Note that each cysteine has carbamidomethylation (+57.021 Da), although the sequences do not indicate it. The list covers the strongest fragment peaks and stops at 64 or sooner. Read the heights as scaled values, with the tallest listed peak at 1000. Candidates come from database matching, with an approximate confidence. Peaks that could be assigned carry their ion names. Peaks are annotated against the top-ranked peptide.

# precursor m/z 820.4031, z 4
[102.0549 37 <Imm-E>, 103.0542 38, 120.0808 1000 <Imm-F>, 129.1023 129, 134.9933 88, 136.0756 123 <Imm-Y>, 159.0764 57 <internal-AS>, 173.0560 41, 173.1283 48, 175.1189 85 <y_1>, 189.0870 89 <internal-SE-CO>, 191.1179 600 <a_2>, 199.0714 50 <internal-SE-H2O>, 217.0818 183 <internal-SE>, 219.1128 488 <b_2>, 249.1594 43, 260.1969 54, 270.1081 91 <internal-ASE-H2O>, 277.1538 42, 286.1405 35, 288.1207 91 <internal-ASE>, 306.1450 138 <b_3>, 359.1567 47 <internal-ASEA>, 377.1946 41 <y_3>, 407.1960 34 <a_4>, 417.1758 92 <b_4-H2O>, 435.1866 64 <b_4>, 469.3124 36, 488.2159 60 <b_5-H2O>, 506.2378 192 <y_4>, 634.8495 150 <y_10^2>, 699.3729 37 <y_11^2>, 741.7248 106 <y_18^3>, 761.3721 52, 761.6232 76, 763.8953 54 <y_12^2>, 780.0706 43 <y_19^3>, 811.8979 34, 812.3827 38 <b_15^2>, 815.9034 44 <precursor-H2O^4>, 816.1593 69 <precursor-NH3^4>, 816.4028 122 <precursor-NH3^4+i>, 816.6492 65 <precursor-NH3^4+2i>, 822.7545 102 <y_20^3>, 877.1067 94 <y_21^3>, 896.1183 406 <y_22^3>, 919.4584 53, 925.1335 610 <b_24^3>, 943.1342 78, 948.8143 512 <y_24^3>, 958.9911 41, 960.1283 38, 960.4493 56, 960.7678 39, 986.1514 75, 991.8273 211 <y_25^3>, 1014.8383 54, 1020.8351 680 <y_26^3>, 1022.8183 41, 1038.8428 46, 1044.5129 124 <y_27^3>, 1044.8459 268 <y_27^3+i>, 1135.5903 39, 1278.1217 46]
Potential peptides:
#1 FASEASGYQDNIARLEEEIRHLKDEMAR, probability 99%
Mods: none; Molecular formula: C139H220N42O48S; Theoretical neutral mass: 3277.5786 Da; Intensity explained: 85%; Bonds covered: 16 of 27; Protein match: Desmin (DES, P17661); Organism: Homo sapiens; Stretches of unproven order: A5-S6, N11-L15, I19-D24, M26-A27

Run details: Source organism: Homo sapiens. Sample details: run type: fraction series; material: ureter tissue; clinical group: healthy; extract: whole tissue protein extract, OFFGel isoelectric focusing prefractionation, tryptic digest; method: Q Exactive, 120 min reversed-phase gradient, DDA; fraction: OFFGel fraction 2. The digestion used trypsin. Fragmented using HCD.